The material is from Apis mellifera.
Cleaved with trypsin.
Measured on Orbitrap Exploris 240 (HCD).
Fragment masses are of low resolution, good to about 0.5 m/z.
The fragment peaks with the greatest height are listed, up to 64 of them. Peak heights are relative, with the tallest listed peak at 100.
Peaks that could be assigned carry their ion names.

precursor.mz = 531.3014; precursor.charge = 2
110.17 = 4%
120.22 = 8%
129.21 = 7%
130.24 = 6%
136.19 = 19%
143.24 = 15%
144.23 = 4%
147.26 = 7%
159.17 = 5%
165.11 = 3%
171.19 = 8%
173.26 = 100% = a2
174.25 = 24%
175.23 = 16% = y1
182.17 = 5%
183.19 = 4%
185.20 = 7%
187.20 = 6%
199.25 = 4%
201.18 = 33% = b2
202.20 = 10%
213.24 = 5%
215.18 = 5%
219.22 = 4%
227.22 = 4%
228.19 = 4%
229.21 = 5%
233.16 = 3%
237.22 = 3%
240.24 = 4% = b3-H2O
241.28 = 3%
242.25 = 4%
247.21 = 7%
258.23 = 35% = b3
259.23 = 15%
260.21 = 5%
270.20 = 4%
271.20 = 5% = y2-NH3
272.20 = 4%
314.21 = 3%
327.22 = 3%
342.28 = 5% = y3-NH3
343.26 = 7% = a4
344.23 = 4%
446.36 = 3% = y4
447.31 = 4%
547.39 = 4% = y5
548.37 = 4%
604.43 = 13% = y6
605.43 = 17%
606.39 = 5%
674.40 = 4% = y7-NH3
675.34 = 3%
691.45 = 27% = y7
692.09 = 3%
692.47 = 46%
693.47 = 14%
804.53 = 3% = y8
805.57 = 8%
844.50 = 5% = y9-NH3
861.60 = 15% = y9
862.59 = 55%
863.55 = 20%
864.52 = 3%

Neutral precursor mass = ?
The calculation (m/z − 1.00728) × 2 returns 1060.588 Da.

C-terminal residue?
Arginine (R).

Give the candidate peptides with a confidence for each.
1) SLGLSGTSALR, almost certain

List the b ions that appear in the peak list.
b2 and b3.

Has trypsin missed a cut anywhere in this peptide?
No, none.